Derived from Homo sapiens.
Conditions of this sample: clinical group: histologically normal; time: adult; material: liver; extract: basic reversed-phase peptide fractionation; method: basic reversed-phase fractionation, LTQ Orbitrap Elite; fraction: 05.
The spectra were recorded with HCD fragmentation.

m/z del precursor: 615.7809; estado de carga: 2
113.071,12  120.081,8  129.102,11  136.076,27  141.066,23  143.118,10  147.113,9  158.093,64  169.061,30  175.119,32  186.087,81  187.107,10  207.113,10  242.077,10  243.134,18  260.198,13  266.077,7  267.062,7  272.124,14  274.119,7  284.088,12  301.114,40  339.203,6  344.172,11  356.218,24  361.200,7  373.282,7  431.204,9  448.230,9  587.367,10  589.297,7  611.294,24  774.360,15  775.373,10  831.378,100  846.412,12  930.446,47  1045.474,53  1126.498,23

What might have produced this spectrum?
NADVGYYSWR [99%]

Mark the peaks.
136.076,immonium Y
158.093,a2
169.061,b2-NH3
175.119,y1
186.087,b2
272.124,int. DVG
274.119,int. SW
284.088,b3-NH3
301.114,b3
344.172,y2-NH3
361.200,y2
431.204,y3-NH3
448.230,y3
611.294,y4
774.360,y5
831.378,y6
930.446,y7
1045.474,y8

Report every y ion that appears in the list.
y1, y2, y3, y4, y5, y6, y7 and y8.

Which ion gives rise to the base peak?
Peak at m/z 831.378, assigned y6: the last 6 residues (GYYSWR), charge 1+.